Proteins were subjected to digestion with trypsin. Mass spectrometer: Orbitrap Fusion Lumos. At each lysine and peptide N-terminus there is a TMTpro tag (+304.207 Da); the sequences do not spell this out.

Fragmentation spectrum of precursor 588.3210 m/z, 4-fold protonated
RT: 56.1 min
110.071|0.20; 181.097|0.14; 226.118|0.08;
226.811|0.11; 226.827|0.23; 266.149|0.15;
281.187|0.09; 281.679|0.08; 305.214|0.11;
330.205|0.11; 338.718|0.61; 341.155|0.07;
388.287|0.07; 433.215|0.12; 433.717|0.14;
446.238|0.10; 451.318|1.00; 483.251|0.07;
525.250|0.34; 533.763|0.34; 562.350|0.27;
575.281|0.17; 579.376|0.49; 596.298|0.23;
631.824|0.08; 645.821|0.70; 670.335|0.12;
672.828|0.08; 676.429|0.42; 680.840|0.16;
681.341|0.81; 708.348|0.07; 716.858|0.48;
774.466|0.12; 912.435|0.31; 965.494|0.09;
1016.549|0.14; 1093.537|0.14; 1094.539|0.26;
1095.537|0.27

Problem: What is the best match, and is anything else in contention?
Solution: YSDNQHQLAALEPQK (prob. 99%)

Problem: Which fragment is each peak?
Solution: 451.32 [y1+]; 681.34 [b9++]; 645.82 [b8++]; 338.72 [y3++]; 579.38 [y2+]; 716.86 [b10++]; 676.43 [y3+]; 525.25 [b6++]; 912.44 [b5+]; 562.35 [y2-NH3+]; 110.07 [immonium H]; 670.34 [b3+]; 330.21 [y3-NH3++]; 305.21 [cleaved tag]; 672.83 [b9-NH3++]; 226.12 [internal PQ]; 281.68 [y2-NH3++]; 708.35 [b10-NH3++]

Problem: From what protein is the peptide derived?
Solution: A rare lipoprotein A (rlpA, Q6MI39), residues 37 to 51.

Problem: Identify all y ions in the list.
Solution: y1, y2 and y3.

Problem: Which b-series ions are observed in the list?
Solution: b3, b5, b6, b8, b9 and b10.

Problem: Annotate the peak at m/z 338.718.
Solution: Identity of m/z 338.718: y3++ - the last 3 residues (PQK), charge 2+.